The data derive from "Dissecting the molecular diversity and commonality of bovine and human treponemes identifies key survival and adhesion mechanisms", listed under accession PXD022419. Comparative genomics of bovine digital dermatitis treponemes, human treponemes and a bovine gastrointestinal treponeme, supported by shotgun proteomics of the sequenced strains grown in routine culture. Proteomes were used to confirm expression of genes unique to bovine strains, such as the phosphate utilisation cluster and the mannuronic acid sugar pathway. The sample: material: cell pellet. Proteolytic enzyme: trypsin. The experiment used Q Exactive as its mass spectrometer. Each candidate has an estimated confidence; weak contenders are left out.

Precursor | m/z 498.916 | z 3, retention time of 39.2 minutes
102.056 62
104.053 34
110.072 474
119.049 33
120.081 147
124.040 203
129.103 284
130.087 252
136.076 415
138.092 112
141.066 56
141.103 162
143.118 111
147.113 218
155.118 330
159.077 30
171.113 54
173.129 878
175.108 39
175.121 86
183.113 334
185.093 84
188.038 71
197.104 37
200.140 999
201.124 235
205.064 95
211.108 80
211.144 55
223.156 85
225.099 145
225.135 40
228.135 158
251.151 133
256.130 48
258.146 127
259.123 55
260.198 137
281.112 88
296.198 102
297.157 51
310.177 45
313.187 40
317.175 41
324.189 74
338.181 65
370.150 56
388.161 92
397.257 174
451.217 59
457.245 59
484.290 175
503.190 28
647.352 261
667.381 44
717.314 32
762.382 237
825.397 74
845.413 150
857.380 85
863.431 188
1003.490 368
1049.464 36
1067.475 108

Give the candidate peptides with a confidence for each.
NLSLGM[Oxidation]TDYSHLK (0.99)

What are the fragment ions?
- 200.140: a2
- 173.129: internal LS-CO
- 110.072: H immonium
- 136.076: Y immonium
- 1003.490: y9-CH4SO
- 183.113: internal LS-H2O
- 129.103: y1-H2O
- 647.352: y5
- 130.087: y1-NH3
- 762.382: y6
- 201.124: internal LS
- 147.113: y1
- 863.431: y7
- 484.290: y4
- 397.257: y3
- 228.135: b2
- 845.413: y7-H2O
- 225.099: internal SH
- 260.198: y2
- 251.151: internal HL
- 258.146: internal SLG
- 143.118: internal LG-CO
- 205.064: internal GM[Oxidation]
- 388.161: internal YSH
- 223.156: internal HL-CO
- 211.108: b2-NH3
- 338.181: internal SHL
- 370.150: internal YSH-H2O
- 171.113: internal LG
- 297.157: b3-H2O
- 197.104: internal SH-CO
- 104.053: M immonium
- 503.190: internal DYSH

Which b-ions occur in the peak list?
b2.